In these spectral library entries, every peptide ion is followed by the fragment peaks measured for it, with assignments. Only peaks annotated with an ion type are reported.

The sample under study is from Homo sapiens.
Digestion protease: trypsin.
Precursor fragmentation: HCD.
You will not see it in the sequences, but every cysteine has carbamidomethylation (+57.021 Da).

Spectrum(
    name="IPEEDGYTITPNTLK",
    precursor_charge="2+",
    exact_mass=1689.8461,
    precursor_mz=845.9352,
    peak_list=[(129.102,0.07,"y1-H2O+"),(130.086,0.10,"y1-NH3+"),(136.076,0.08,"Imm-Y"),(147.113,0.11,"y1+"),(183.150,0.08,"a2+"),(199.107,0.07,"internal-TP"),(211.144,0.12,"b2+"),(215.140,0.05,"internal-TI"),(227.103,0.24,"internal-PE"),(340.186,0.07,"b3+"),(356.146,0.19,"internal-PEE"),(471.173,0.27,"internal-PEED"),(572.343,0.42,"y5+"),(673.387,0.43,"y6+"),(780.389,0.20,"y14-H2O++"),(786.467,0.19,"y7+"),(789.388,1.00,"y14++"),(836.921,0.12,"precursor-H2O++"),(887.516,0.25,"y8+"),(905.384,0.06,"b8+"),(1107.593,0.12,"y10+"),(1222.621,0.33,"y11+"),(1333.645,0.09,"y12-H2O+"),(1351.673,0.09,"y12+"),(1480.711,0.13,"y13+")]
)
P(correct): 99%

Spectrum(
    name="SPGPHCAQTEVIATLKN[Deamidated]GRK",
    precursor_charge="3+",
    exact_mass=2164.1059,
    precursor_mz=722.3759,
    peak_list=[(101.071,0.09,"Imm-Q"),(102.056,0.13,"Imm-E"),(110.072,0.25,"Imm-H"),(129.103,0.77,"y1-H2O+"),(130.087,0.20,"y1-NH3+"),(133.043,0.42,"Imm-C(cam)"),(147.113,0.23,"y1+"),(157.097,0.22,"a2+"),(185.092,0.12,"b2+"),(231.098,0.16,"internal-TE"),(235.119,0.11,"internal-PH"),(329.155,0.08,"internal-N[Deamidated]GR"),(360.235,0.97,"y3+"),(418.179,0.13,"b8++"),(444.768,0.10,"y8++"),(457.252,0.16,"y4-H2O+"),(458.235,0.15,"y4-NH3+"),(459.697,0.24,"b9-H2O++"),(468.705,0.10,"b9++"),(475.263,1.00,"y4+"),(524.219,0.32,"b10-H2O++"),(533.225,0.49,"b10++"),(573.755,0.09,"b11-H2O++"),(582.761,0.18,"b11++"),(603.356,0.44,"y5+"),(707.286,0.10,"b7+"),(716.448,0.19,"y6+"),(817.486,0.31,"y7+"),(835.357,0.18,"b8+"),(870.518,0.11,"y8-H2O+"),(871.510,0.09,"y8-NH3+"),(888.526,0.45,"y8+"),(936.391,0.09,"b9+"),(1001.611,0.24,"y9+"),(1047.436,0.11,"b10-H2O+"),(1065.442,0.30,"b10+"),(1164.512,0.27,"b11+")]
)
P(correct): 99%